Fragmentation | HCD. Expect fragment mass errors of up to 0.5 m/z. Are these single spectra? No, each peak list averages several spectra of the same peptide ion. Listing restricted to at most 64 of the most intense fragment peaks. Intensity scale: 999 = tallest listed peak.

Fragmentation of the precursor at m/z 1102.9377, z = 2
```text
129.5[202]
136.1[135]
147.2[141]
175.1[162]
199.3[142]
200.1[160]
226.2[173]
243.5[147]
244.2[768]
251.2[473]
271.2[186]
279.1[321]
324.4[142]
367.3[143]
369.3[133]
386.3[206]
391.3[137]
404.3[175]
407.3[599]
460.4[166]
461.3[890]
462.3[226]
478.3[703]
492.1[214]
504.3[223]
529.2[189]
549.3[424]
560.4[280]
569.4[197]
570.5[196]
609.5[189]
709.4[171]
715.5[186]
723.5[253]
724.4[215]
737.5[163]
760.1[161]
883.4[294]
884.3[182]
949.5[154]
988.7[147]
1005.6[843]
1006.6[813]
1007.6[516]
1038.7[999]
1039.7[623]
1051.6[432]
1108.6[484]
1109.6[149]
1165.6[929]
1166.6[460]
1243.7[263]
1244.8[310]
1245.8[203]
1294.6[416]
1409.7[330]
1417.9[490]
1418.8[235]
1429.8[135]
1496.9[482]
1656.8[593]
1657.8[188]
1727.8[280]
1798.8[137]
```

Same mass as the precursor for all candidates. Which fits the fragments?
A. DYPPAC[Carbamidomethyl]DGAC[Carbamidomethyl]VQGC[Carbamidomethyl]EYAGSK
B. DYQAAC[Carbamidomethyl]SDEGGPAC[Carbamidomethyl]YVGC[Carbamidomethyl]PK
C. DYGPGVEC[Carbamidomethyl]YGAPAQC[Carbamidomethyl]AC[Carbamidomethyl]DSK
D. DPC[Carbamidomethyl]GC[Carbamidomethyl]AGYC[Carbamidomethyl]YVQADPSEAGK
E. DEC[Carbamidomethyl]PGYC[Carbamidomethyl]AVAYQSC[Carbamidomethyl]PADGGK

Result: B, DYQAAC[Carbamidomethyl]SDEGGPAC[Carbamidomethyl]YVGC[Carbamidomethyl]PK. Matching the b and y ions to the spectrum gives 3 for A, 21 for B, 2 for C, 2 for D and 1 for E.

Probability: 99%
Peaks accounted for:
136.1: imm. Y
147.2: y(1)
226.2: y(2)-H2O
244.2: y(2)
251.2: a(2)
279.1: b(2)
386.3: y(3)-H2O
404.3: y(3)
407.3: b(3)
460.4: b(4)-H2O
461.3: y(4)
462.3: y(4) isotope
478.3: b(4)
549.3: b(5)
560.4: y(5)
709.4: b(6)
723.5: y(6)
883.4: y(7)
884.3: y(7) isotope
1051.6: y(9)
1108.6: y(10)
1109.6: y(10) isotope
1165.6: y(11)
1166.6: y(11) isotope
1294.6: y(12)
1409.7: y(13)
1496.9: y(14)
1656.8: y(15)
1657.8: y(15) isotope
1727.8: y(16)
1798.8: y(17)